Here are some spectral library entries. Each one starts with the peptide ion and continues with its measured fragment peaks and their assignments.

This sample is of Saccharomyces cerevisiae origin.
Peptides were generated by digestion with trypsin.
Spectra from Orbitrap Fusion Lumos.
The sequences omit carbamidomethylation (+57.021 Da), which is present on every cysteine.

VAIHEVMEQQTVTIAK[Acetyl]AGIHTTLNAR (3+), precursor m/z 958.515
(393.261, 15) a4
(406.722, 17) y7^2
(421.256, 31) b4
(527.294, 14) y10^2
(550.298, 60) b5
(574.331, 17) y5
(612.346, 15) y11^2
(624.806, 23) b11-H2O^2
(633.811, 17) b11^2
(647.865, 18) y12^2
(649.367, 54) b6
(675.378, 37) y6
(724.864, 23) b13-H2O^2
(733.869, 15) b13^2
(754.931, 17) y14^2
(780.407, 24) b7
(812.437, 69) y7
(864.118, 56) y23^3
(901.813, 13) y24^3
(909.450, 27) b8
(925.521, 14) y8
(952.512, 18) precursor-H2O^3
(952.845, 44) precursor-NH3^3
(982.543, 100) y9
(1037.508, 24) b9
(1047.569, 24) y19^2
(1053.580, 87) y10
(1113.089, 48) y20^2
(1162.623, 41) y21^2
(1165.567, 22) b10
(1223.685, 57) y11
(1227.145, 40) y22^2
(1266.615, 12) b11
(1294.722, 91) y12
(1296.175, 23)
(1347.672, 13) b12-H2O
(1407.806, 25) y13
(1508.854, 43) y14
(1650.854, 13) b15
(1667.879, 13)
P(correct): 0.90